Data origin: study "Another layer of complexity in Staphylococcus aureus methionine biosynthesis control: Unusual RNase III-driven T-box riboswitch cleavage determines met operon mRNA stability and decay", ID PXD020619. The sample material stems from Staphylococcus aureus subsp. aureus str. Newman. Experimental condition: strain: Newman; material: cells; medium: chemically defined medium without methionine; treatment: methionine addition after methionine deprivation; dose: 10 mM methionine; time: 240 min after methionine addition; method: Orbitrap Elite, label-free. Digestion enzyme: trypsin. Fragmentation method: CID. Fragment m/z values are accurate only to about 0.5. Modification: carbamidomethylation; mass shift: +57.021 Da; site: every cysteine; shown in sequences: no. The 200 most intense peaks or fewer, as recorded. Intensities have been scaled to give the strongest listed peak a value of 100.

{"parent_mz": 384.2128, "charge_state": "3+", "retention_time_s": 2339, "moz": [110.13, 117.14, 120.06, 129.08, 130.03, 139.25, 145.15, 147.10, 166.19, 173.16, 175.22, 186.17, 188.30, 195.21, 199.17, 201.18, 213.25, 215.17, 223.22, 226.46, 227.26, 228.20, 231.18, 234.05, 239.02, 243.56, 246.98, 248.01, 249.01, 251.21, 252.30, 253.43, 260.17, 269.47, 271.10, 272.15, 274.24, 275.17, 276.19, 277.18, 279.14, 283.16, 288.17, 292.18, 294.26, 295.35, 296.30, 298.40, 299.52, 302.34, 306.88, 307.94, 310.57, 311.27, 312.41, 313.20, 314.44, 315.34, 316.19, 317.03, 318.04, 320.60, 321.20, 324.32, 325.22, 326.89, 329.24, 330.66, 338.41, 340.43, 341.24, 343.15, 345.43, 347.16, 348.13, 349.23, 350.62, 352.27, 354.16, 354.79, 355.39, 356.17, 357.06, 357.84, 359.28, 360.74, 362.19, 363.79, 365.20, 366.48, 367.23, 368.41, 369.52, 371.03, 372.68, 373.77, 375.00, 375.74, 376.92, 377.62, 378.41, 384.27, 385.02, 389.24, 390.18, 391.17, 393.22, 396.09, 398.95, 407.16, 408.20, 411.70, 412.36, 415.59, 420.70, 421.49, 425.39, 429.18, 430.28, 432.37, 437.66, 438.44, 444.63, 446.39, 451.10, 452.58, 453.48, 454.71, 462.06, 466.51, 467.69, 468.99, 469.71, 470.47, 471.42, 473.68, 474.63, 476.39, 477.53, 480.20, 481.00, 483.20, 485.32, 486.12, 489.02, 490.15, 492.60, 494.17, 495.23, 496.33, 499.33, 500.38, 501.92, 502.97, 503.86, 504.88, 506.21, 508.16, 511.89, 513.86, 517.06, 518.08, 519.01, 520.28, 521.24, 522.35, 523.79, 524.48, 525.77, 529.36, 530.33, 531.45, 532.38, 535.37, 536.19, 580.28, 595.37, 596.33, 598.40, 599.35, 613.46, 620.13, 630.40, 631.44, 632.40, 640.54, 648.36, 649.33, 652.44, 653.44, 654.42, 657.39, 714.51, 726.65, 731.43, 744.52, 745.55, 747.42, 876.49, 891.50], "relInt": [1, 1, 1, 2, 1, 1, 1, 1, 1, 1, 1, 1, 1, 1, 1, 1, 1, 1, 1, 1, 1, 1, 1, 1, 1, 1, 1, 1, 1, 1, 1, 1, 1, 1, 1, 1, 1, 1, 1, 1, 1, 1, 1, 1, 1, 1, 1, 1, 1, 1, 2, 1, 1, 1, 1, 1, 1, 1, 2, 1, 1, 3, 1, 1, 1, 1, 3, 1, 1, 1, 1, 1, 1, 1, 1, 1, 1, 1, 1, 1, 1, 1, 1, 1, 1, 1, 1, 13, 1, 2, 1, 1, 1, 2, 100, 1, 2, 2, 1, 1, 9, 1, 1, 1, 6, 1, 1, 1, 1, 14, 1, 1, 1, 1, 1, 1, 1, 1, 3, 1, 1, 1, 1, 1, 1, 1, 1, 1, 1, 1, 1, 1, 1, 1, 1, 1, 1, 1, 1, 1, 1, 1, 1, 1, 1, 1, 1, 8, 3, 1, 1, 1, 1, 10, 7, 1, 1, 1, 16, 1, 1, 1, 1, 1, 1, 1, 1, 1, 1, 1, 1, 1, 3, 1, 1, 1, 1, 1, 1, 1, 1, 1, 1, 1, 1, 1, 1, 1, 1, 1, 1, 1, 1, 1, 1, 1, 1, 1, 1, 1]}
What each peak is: y4+ = 494.17 | y6++ = 372.68 | y7++ = 430.28 | y8++ = 511.89 | b3+ = 407.16 | b5++ = 329.24 | y1-H2O+ = 129.08 | y6-H2O++ = 363.79 | b3-NH3+ = 390.18 | b8++ or y8-H2O++ = 502.97 | p-H2O+++ = 378.41 | b3-NH3+ 13C = 391.17 | b3+ 13C = 408.20 | y4+ 13C = 495.23
Match: KYDIHTVFK
Assignment confidence: 99%
PTMs: none; Formula: C55H83N13O14; Calculated monoisotopic mass: 1149.6182 Da; Precursor error: -1.5 ppm; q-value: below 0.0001; Stretches of unproven order: I4-H5, T6-K9